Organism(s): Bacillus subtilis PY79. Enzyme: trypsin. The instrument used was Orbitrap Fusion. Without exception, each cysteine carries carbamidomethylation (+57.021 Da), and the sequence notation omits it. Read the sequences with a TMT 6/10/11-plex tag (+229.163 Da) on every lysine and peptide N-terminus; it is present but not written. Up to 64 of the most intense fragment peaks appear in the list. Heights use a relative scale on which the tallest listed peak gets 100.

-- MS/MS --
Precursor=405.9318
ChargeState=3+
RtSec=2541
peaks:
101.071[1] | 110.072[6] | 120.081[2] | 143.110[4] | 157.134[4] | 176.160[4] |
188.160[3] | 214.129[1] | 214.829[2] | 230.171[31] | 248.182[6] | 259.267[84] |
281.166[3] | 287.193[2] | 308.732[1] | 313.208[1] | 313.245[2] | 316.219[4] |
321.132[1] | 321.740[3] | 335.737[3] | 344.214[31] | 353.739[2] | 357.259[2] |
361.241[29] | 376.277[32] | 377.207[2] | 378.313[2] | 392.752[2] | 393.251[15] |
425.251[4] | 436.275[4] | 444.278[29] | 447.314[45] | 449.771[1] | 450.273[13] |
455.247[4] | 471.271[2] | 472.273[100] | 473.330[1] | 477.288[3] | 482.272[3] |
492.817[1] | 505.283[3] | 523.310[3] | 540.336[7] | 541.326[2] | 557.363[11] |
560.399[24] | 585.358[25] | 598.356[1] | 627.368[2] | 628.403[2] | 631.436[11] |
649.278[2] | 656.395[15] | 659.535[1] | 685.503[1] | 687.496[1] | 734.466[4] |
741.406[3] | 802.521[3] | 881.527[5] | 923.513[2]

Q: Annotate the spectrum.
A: [(376.277, "y1 +K"), (447.314, "y2 +A"), (560.399, "y3 +L"), (631.436, "y4 +A"), (316.219, "y4²⁺"), (344.214, "b1 +N"), (472.273, "b2 +Q"), (585.358, "b3 +I"), (656.395, "b4 +A"), (455.247, "b2-NH3"), (444.278, "a2"), (557.363, "a3"), (628.403, "a4"), (101.071, "immonium Q"), (230.171, "whole tag")]

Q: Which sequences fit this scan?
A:
* NQIALAK [99%]

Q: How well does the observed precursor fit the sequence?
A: Using the theoretical m/z of 405.9324, one obtains an error of -1.4 ppm.

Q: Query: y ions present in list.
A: y1, y2, y3 and y4.

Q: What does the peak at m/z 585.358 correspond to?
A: Peak m/z 585.358 -> b3: the first 3 residues (NQI), charge 1+.